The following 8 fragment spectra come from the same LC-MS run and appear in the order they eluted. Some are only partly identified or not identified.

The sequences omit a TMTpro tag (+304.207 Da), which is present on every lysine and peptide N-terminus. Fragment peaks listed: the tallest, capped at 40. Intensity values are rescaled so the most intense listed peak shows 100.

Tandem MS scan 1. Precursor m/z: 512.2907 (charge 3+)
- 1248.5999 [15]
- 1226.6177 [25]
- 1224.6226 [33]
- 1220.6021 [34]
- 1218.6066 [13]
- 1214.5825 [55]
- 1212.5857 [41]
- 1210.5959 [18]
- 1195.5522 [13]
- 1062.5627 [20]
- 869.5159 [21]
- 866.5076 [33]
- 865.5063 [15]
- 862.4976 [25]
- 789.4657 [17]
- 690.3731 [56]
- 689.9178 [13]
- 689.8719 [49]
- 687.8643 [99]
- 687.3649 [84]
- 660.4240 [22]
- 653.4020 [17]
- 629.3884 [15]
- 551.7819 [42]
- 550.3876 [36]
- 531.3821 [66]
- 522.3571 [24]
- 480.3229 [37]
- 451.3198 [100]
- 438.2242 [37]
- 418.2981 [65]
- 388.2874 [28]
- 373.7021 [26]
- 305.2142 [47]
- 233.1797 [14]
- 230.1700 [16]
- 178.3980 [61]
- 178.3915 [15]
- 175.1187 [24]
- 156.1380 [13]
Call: LIEEASDK, carrying a sodium ion in place of a proton (+21.982 Da) at an undetermined site
Chance of being right: 90%
From protein: rRNA-processing protein EBP2 (EBP2, P36049) | Measured neutral mass: 1533.850 Da
Explained peaks:
- 1248.5999 [15] (?)
- 1226.6177 [25] (?)
- 1224.6226 [33] (?)
- 1220.6021 [34] (?)
- 1218.6066 [13] (?)
- 1214.5825 [55] (?)
- 1212.5857 [41] (?)
- 1210.5959 [18] (?)
- 1195.5522 [13] (?)
- 1062.5627 [20] (?)
- 869.5159 [21] (?)
- 866.5076 [33] (?)
- 865.5063 [15] (?)
- 862.4976 [25] (?)
- 789.4657 [17] (b4)
- 690.3731 [56] (?)
- 689.9178 [13] (?)
- 689.8719 [49] (?)
- 687.8643 [99] (?)
- 687.3649 [84] (?)
- 660.4240 [22] (b3)
- 653.4020 [17] (?)
- 629.3884 [15] (?)
- 551.7819 [42] (?)
- 550.3876 [36] (?)
- 531.3821 [66] (b2)
- 522.3571 [24] (?)
- 480.3229 [37] (?)
- 451.3198 [100] (y1)
- 438.2242 [37] (y5++)
- 418.2981 [65] (b1)
- 388.2874 [28] (?)
- 373.7021 [26] (y4++)
- 305.2142 [47] (tag ion)
- 233.1797 [14] (?)
- 230.1700 [16] (?)
- 178.3980 [61] (?)
- 178.3915 [15] (?)
- 175.1187 [24] (?)
- 156.1380 [13] (?)

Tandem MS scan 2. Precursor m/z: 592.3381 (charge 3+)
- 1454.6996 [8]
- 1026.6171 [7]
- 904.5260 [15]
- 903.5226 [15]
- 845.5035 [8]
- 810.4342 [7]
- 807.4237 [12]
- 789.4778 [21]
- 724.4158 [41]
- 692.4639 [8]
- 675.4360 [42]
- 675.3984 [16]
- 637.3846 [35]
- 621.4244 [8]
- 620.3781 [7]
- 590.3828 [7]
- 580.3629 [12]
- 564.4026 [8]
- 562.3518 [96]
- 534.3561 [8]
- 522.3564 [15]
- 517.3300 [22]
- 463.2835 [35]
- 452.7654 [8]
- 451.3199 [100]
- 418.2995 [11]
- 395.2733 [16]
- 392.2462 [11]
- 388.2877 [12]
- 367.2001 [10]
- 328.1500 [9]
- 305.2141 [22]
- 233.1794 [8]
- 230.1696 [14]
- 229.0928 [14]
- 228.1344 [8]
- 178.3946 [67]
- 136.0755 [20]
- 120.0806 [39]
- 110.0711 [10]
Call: SAVINNFSGEK isolated at M+1
Chance of being right: 99%
From protein: Halotolerance protein HAL1 (HAL1, Q01766) | Measured neutral mass: 1773.992 Da (M+1 peak)
Explained peaks:
- 1454.6996 [8] (?)
- 1026.6171 [7] (?)
- 904.5260 [15] (b6 iso1)
- 903.5226 [15] (b6)
- 845.5035 [8] (?)
- 810.4342 [7] (?)
- 807.4237 [12] (?)
- 789.4778 [21] (b5)
- 724.4158 [41] (y4)
- 692.4639 [8] (?)
- 675.4360 [42] (b4)
- 675.3984 [16] (?)
- 637.3846 [35] (y3)
- 621.4244 [8] (?)
- 620.3781 [7] (?)
- 590.3828 [7] (?)
- 580.3629 [12] (y2)
- 564.4026 [8] (?)
- 562.3518 [96] (b3)
- 534.3561 [8] (a3)
- 522.3564 [15] (?)
- 517.3300 [22] (?)
- 463.2835 [35] (b2)
- 452.7654 [8] (?)
- 451.3199 [100] (y1)
- 418.2995 [11] (?)
- 395.2733 [16] (?)
- 392.2462 [11] (b1)
- 388.2877 [12] (?)
- 367.2001 [10] (?)
- 328.1500 [9] (?)
- 305.2141 [22] (tag ion)
- 233.1794 [8] (?)
- 230.1696 [14] (?)
- 229.0928 [14] (NN internal)
- 228.1344 [8] (IN internal)
- 178.3946 [67] (?)
- 136.0755 [20] (?)
- 120.0806 [39] (F immonium)
- 110.0711 [10] (?)

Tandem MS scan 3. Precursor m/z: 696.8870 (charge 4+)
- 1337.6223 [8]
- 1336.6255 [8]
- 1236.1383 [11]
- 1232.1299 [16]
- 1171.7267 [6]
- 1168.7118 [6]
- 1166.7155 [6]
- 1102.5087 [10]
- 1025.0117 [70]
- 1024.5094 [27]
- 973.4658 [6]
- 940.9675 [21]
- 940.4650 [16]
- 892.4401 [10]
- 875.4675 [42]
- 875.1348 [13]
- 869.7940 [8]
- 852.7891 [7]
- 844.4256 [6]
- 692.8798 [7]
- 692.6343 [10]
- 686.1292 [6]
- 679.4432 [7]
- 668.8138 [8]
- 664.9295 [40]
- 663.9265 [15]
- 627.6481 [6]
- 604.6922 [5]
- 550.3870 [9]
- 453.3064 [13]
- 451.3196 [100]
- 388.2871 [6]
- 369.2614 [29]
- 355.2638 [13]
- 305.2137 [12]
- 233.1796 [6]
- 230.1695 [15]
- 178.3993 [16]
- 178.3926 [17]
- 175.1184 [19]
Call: no reliable match
Measured neutral mass: 2783.519 Da

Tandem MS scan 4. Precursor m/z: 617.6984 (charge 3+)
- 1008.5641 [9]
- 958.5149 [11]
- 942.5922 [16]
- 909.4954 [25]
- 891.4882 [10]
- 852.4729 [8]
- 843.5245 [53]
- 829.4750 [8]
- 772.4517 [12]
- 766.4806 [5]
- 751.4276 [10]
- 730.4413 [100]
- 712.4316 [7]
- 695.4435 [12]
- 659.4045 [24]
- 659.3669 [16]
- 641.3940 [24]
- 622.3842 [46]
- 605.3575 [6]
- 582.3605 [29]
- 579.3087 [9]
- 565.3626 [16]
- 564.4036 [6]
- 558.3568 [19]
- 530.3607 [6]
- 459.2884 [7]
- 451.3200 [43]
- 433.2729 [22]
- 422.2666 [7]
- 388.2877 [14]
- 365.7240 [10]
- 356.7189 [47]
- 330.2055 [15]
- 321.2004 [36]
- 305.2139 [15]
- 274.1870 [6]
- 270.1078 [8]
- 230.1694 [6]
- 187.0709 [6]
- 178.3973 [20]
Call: PGVTAIVGTEGNK
Chance of being right: 99%
From protein: Phospho-2-dehydro-3-deoxyheptonate aldolase, phenylalanine-inhibited (ARO3, P14843) | Measured neutral mass: 1850.073 Da
Explained peaks:
- 1008.5641 [9] (y7)
- 958.5149 [11] (?)
- 942.5922 [16] (b7)
- 909.4954 [25] (y6)
- 891.4882 [10] (y6-H2O)
- 852.4729 [8] (y5)
- 843.5245 [53] (b6)
- 829.4750 [8] (?)
- 772.4517 [12] (?)
- 766.4806 [5] (?)
- 751.4276 [10] (y4)
- 730.4413 [100] (b5)
- 712.4316 [7] (b5-H2O)
- 695.4435 [12] (?)
- 659.4045 [24] (b4)
- 659.3669 [16] (?)
- 641.3940 [24] (b4-H2O)
- 622.3842 [46] (y3)
- 605.3575 [6] (y3-NH3)
- 582.3605 [29] (?)
- 579.3087 [9] (?)
- 565.3626 [16] (y2)
- 564.4036 [6] (?)
- 558.3568 [19] (b3)
- 530.3607 [6] (a3)
- 459.2884 [7] (b2)
- 451.3200 [43] (y1)
- 433.2729 [22] (?)
- 422.2666 [7] (?)
- 388.2877 [14] (?)
- 365.7240 [10] (?)
- 356.7189 [47] (?)
- 330.2055 [15] (?)
- 321.2004 [36] (?)
- 305.2139 [15] (tag ion)
- 274.1870 [6] (?)
- 270.1078 [8] (?)
- 230.1694 [6] (?)
- 187.0709 [6] (EG internal)
- 178.3973 [20] (?)

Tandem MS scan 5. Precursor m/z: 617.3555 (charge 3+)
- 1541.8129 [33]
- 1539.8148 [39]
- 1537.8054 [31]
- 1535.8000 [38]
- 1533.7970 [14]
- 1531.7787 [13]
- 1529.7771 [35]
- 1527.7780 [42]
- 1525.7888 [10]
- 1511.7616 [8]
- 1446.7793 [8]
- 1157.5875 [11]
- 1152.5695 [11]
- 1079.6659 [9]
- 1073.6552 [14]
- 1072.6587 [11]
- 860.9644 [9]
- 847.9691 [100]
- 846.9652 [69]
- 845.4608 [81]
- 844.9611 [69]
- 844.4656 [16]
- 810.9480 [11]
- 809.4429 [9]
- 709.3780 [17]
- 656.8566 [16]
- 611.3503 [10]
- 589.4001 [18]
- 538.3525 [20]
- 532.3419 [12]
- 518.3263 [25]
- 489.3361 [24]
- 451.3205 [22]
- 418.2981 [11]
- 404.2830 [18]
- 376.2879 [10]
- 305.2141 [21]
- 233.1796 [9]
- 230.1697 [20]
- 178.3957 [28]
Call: VQLLSTTQDSK plus a sodium ion in place of a proton (+21.982 Da), site not determined
Chance of being right: 30%
Measured neutral mass: 1849.045 Da
Explained peaks:
- 1541.8129 [33] (?)
- 1539.8148 [39] (?)
- 1537.8054 [31] (?)
- 1535.8000 [38] (?)
- 1533.7970 [14] (?)
- 1531.7787 [13] (?)
- 1529.7771 [35] (?)
- 1527.7780 [42] (?)
- 1525.7888 [10] (?)
- 1511.7616 [8] (?)
- 1446.7793 [8] (y10)
- 1157.5875 [11] (?)
- 1152.5695 [11] (?)
- 1079.6659 [9] (?)
- 1073.6552 [14] (?)
- 1072.6587 [11] (?)
- 860.9644 [9] (?)
- 847.9691 [100] (?)
- 846.9652 [69] (?)
- 845.4608 [81] (?)
- 844.9611 [69] (?)
- 844.4656 [16] (?)
- 810.9480 [11] (?)
- 809.4429 [9] (?)
- 709.3780 [17] (?)
- 656.8566 [16] (?)
- 611.3503 [10] (precursor-H2O+++)
- 589.4001 [18] (?)
- 538.3525 [20] (y2)
- 532.3419 [12] (b2)
- 518.3263 [25] (?)
- 489.3361 [24] (?)
- 451.3205 [22] (y1)
- 418.2981 [11] (?)
- 404.2830 [18] (b1)
- 376.2879 [10] (a1)
- 305.2141 [21] (tag ion)
- 233.1796 [9] (?)
- 230.1697 [20] (?)
- 178.3957 [28] (?)

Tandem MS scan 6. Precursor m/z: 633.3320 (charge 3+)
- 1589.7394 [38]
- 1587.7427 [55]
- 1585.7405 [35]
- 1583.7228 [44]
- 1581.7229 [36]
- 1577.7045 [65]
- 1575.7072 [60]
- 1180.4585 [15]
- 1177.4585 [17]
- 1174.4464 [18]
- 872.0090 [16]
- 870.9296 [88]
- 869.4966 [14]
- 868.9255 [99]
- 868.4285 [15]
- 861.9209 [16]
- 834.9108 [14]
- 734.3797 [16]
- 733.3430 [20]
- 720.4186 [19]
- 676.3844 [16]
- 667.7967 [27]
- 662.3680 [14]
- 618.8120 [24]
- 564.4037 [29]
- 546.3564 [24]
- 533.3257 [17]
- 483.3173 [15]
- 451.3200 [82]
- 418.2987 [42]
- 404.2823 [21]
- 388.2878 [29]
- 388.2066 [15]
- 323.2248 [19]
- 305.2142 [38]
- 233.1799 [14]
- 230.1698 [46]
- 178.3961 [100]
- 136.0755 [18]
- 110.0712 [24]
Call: VEEWYGEDLK plus a sodium ion in place of a proton (+21.982 Da), site not determined
Chance of being right: 90%
From protein: D-arabinono-1,4-lactone oxidase (ALO1, P54783) | Measured neutral mass: 1896.974 Da
Explained peaks:
- 1589.7394 [38] (?)
- 1587.7427 [55] (?)
- 1585.7405 [35] (?)
- 1583.7228 [44] (?)
- 1581.7229 [36] (?)
- 1577.7045 [65] (?)
- 1575.7072 [60] (?)
- 1180.4585 [15] (?)
- 1177.4585 [17] (?)
- 1174.4464 [18] (?)
- 872.0090 [16] (?)
- 870.9296 [88] (?)
- 869.4966 [14] (?)
- 868.9255 [99] (?)
- 868.4285 [15] (?)
- 861.9209 [16] (?)
- 834.9108 [14] (?)
- 734.3797 [16] (?)
- 733.3430 [20] (?)
- 720.4186 [19] (?)
- 676.3844 [16] (?)
- 667.7967 [27] (?)
- 662.3680 [14] (b3)
- 618.8120 [24] (y7++)
- 564.4037 [29] (y2)
- 546.3564 [24] (?)
- 533.3257 [17] (b2)
- 483.3173 [15] (?)
- 451.3200 [82] (y1)
- 418.2987 [42] (?)
- 404.2823 [21] (b1)
- 388.2878 [29] (?)
- 388.2066 [15] (?)
- 323.2248 [19] (?)
- 305.2142 [38] (tag ion)
- 233.1799 [14] (?)
- 230.1698 [46] (?)
- 178.3961 [100] (?)
- 136.0755 [18] (Y immonium)
- 110.0712 [24] (?)

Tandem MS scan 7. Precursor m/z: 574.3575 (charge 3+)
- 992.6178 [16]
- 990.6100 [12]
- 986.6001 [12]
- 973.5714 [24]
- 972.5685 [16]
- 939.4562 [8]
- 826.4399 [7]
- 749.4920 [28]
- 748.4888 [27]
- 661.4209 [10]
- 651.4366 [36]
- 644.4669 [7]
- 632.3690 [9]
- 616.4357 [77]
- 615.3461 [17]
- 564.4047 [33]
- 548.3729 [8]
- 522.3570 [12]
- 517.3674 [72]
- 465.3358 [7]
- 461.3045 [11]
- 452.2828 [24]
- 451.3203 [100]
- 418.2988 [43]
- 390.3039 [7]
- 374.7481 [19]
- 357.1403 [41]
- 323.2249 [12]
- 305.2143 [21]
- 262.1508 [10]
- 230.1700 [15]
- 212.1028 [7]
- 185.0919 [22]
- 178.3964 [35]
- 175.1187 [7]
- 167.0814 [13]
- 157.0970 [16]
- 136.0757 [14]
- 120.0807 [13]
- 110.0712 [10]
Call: LVVPSGDPSLK isolated at M+1
Chance of being right: 99%
From protein: Zinc finger protein FZF1 (FZF1, P32805) | Measured neutral mass: 1720.051 Da (M+1 peak)
Explained peaks:
- 992.6178 [16] (?)
- 990.6100 [12] (?)
- 986.6001 [12] (?)
- 973.5714 [24] (b7 iso1)
- 972.5685 [16] (b7)
- 939.4562 [8] (?)
- 826.4399 [7] (?)
- 749.4920 [28] (y4 iso1)
- 748.4888 [27] (y4)
- 661.4209 [10] (?)
- 651.4366 [36] (y3)
- 644.4669 [7] (?)
- 632.3690 [9] (?)
- 616.4357 [77] (b3)
- 615.3461 [17] (?)
- 564.4047 [33] (y2)
- 548.3729 [8] (?)
- 522.3570 [12] (?)
- 517.3674 [72] (b2)
- 465.3358 [7] (?)
- 461.3045 [11] (?)
- 452.2828 [24] (?)
- 451.3203 [100] (y1)
- 418.2988 [43] (b1)
- 390.3039 [7] (a1)
- 374.7481 [19] (y4++)
- 357.1403 [41] (PSGD internal)
- 323.2249 [12] (?)
- 305.2143 [21] (tag ion)
- 262.1508 [10] (?)
- 230.1700 [15] (?)
- 212.1028 [7] (?)
- 185.0919 [22] (PS internal)
- 178.3964 [35] (?)
- 175.1187 [7] (?)
- 167.0814 [13] (PS-H2O internal)
- 157.0970 [16] (PS-CO internal)
- 136.0757 [14] (?)
- 120.0807 [13] (?)
- 110.0712 [10] (?)

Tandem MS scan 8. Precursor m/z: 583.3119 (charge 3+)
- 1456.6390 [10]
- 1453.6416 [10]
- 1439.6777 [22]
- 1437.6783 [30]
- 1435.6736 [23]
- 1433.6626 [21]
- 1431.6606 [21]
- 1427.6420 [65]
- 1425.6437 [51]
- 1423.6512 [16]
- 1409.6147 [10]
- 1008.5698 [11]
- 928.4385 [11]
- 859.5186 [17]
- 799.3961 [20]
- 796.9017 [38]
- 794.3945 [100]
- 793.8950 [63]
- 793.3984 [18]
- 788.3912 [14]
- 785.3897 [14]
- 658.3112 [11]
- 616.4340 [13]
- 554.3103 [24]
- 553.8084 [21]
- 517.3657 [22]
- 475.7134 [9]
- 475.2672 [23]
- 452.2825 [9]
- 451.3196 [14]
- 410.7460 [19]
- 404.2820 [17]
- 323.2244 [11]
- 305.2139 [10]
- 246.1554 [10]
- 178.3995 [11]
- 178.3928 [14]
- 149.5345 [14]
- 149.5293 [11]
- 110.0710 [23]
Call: unassigned
Measured neutral mass: 1746.914 Da

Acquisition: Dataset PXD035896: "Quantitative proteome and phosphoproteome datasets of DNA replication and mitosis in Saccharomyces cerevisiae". Sample species: Saccharomyces cerevisiae. Cells harvested by centrifugation, rinsed with 20% TCA, digested, TMT-labelled and multiplexed; proteome and phosphopeptide-enriched fractions analysed on Orbitrap Fusion Lumos and Orbitrap Eclipse. Sample details: strain: W303; material: cells; genotype: wild type; medium: YEPD (yeast extract, peptone, glucose); method: TMT isobaric labelling. Proteolytic enzyme: trypsin. The fragments were produced by HCD.